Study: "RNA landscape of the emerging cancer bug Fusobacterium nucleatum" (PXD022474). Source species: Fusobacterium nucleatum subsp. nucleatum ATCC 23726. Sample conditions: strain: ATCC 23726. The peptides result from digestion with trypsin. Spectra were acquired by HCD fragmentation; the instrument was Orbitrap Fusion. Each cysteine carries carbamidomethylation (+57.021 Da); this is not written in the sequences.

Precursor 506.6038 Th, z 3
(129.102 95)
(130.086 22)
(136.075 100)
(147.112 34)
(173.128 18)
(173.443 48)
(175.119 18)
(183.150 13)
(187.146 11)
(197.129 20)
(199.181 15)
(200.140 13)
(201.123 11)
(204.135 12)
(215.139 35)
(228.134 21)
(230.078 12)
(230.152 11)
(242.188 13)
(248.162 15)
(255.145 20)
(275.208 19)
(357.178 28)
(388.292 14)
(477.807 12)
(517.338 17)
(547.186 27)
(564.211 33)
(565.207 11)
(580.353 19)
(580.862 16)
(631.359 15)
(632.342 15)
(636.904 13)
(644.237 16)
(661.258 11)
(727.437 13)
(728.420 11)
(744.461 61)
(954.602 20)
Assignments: 147.112 = y1 +K | 275.208 = y2 +K | 388.292 = y3 +L | 517.338 = y4 +E | 744.461 = y6 +NI | 954.602 = y8 +PI | 477.807 = y8^2 | 564.211 = b5 | 661.258 = b6 +P | 129.102 = y1-H2O | 130.086 = y1-NH3 | 727.437 = y6-NH3 | 547.186 = b5-NH3 | 644.237 = b6-NH3 | 200.140 = int. IN-CO | 228.134 = int. IN | 230.078 = int. ND | 242.188 = int. LK | 357.178 = int. NIE | 136.075 = imm. Y
Shortlist: {"YGNDNPINIELKK": "confident, 99%"}
PTMs: none
Error: +0.7 ppm
Bond coverage: 7 of 12
Protein: histidine kinase (HMPREF0397_0440, D5RB55)
Residues: 347-359
Measured neutral mass: 1516.790 Da
Stretches of unproven order: Y1-N5, N8-I9